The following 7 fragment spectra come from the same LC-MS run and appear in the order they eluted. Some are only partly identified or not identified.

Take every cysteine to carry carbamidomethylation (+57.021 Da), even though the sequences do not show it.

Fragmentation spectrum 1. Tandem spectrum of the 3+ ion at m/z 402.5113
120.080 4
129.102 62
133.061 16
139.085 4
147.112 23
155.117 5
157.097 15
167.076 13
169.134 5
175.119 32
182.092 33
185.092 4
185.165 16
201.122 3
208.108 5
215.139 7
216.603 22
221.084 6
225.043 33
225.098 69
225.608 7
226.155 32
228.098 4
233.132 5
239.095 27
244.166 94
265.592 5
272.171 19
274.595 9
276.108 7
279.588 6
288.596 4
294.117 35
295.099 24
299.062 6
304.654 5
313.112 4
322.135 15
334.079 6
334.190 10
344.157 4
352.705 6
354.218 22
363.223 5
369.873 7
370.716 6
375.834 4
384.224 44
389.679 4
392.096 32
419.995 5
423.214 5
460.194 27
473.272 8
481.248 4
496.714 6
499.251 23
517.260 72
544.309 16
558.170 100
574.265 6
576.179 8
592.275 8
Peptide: SHS[Phospho]PSIDGTPK
Conf.: 98%
Modifications: phosphorylation on S3 | Chemical formula: C47H77N14O21P | Matched intensity: 56% | Order not fixed by the main ion series: S1-H2, P4-S5, D7-T9
Annotation:
147.11 y1
244.17 y2
517.26 y5
225.10 b2
392.10 b3
576.18 b5
288.60 b5++
129.10 y1-H2O
226.16 y2-H2O
384.22 y4-H2O
499.25 y5-H2O
294.12 b3-H3PO4
558.17 b5-H2O
279.59 b5-H2O++
157.10 internal PS-CO
185.09 internal PS
201.12 internal SI

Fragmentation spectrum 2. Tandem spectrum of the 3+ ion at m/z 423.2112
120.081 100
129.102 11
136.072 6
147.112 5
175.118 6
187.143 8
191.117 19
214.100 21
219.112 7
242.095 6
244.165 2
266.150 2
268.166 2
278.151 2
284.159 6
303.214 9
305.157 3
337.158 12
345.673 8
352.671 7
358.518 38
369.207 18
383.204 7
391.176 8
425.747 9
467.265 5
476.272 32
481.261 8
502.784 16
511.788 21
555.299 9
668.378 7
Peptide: FATLS[Phospho]LHDRK
Conf.: 99%
Modifications: phosphorylation on S5 | Chemical formula: C53H87N16O18P | Matched intensity: 60% | Order not fixed by the main ion series: F1-A2, T3-S5, H7-D8
Annotation:
147.11 y1
303.21 y2
555.30 y4
278.15 y4++
668.38 y5
219.11 b2
129.10 y1-H2O
369.21 y6-H3PO4++
425.75 y7-H3PO4++
476.27 y8-H3PO4++
511.79 y9-H3PO4++
191.12 a2
120.08 imm(F)

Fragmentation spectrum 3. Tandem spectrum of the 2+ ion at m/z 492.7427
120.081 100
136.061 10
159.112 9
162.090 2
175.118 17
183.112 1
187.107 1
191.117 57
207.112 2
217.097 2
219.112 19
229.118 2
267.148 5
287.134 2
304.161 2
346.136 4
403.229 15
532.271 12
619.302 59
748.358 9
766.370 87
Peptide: AFFSEVER
Conf.: 99%
Modifications: none | Chemical formula: C45H65N11O14 | Matched intensity: 92% | Order not fixed by the main ion series: A1-F2
Annotation:
175.12 y1
304.16 y2
403.23 y3
532.27 y4
619.30 y5
766.37 y6
219.11 b2
287.13 y2-NH3
748.36 y6-H2O
191.12 a2
229.12 internal EV
120.08 imm(F)

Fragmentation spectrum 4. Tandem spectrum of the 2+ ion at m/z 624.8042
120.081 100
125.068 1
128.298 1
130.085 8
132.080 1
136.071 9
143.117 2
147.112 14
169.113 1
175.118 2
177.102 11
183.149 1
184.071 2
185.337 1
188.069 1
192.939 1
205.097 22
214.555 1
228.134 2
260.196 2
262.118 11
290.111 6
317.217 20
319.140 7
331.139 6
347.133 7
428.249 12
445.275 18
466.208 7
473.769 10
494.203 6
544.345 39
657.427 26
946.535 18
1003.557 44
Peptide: FGGS[Phospho]YIVQGLK
Conf.: 99%
Modifications: phosphorylation on S4 | Chemical formula: C55H86N13O18P | Matched intensity: 87% | Order not fixed by the main ion series: F1-G2, S4-Y5
Annotation:
147.11 y1
260.20 y2
317.22 y3
445.28 y4
544.35 y5
657.43 y6
205.10 b2
262.12 b3
130.09 y1-NH3
428.25 y4-NH3
946.54 y9-H3PO4
473.77 y9-H3PO4++
1003.56 y10-H3PO4
331.14 b4-H3PO4
494.20 b5-H3PO4
177.10 a2
228.13 internal VQ
120.08 imm(F)

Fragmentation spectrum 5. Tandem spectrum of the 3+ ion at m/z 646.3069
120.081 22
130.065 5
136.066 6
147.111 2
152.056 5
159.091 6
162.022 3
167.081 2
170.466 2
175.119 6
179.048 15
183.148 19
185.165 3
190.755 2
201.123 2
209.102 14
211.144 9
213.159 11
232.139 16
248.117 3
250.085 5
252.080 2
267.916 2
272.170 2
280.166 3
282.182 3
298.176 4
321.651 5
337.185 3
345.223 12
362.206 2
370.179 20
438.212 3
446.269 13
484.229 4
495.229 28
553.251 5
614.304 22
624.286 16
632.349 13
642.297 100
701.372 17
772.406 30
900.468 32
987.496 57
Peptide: HASAAGFPLSGAAS[Phospho]WTLGR
Conf.: 99%
Modifications: phosphorylation on S14 | Chemical formula: C83H126N25O27P | Matched intensity: 84% | Order not fixed by the main ion series: H1-A2, S3-A5, L9-S14
Annotation:
175.12 y1
232.14 y2
345.22 y3
446.27 y4
632.35 y5
209.10 b2
438.21 b5
495.23 b6
248.12 b6++
642.30 b7
321.65 b7++
370.18 b8++
701.37 y6-H3PO4
772.41 y7-H3PO4
900.47 y9-H3PO4
987.50 y10-H3PO4
624.29 b7-H2O
614.30 a7
183.15 internal PL-CO
201.12 internal LS
211.14 internal PL
280.17 internal PLS-H2O
298.18 internal PLS
120.08 imm(F)
159.09 imm(W)

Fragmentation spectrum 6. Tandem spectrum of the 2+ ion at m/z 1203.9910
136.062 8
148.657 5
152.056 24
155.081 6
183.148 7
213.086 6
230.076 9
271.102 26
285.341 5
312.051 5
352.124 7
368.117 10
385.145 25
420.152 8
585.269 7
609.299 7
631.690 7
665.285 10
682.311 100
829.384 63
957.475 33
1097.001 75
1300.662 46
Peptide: SGSS[Phospho]S[Phospho]PDSEITELKFPSINHD
Conf.: 20%
Competing matches: SGSSS[Phospho]PDS[Phospho]EITELKFPSINHD (15%); SGS[Phospho]SS[Phospho]PDSEITELKFPSINHD (10%); SGS[Phospho]S[Phospho]SPDSEITELKFPSINHD (5%)
Annotation for the leading candidate:
271.10 y2
385.15 y3
585.27 y5
682.31 y6
829.38 y7
957.48 y8
1300.66 y11
368.12 y3-NH3
665.29 y6-NH3
213.09 internal PD

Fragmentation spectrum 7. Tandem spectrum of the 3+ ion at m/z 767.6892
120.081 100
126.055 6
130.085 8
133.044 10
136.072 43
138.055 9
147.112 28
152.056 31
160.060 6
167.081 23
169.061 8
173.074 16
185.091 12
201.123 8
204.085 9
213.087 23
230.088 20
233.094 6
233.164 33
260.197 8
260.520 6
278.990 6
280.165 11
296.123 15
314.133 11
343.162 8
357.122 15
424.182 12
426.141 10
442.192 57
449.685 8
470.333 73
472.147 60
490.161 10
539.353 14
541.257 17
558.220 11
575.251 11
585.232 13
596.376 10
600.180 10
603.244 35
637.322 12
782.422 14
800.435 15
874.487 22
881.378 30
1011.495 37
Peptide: EMNDLPDTQVFICTS[Phospho]PLLK
Conf.: 90%
Modifications: phosphorylation on S15 | Chemical formula: C97H158N23O35PS2 | Matched intensity: 62% | Order not fixed by the main ion series: E1-D4, P6-F11, I12-S15, P16-L17
Annotation:
147.11 y1
260.20 y2
470.33 y4
1011.50 y8
490.16 b4
603.24 b5
130.09 y1-NH3
539.35 y5-H3PO4
800.44 y7-H3PO4
881.38 y7-NH3
357.12 b3-H2O
472.15 b4-H2O
585.23 b5-H2O
233.09 a2
575.25 a5
185.09 internal PD-CO
213.09 internal PD
296.12 internal PDT-H2O
314.13 internal PDT
343.16 internal NDL
442.19 internal PDTQ
120.08 imm(F)
133.04 imm(C(cam))

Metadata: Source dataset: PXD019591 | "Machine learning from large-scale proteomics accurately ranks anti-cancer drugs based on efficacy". The sample is from Homo sapiens. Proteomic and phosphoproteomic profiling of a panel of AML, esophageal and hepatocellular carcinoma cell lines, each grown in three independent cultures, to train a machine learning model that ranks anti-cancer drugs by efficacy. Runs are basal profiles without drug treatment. Conditions of this sample: material: cancer cell line. Peptides were generated by digestion with trypsin. Spectrometer: Q Exactive Plus.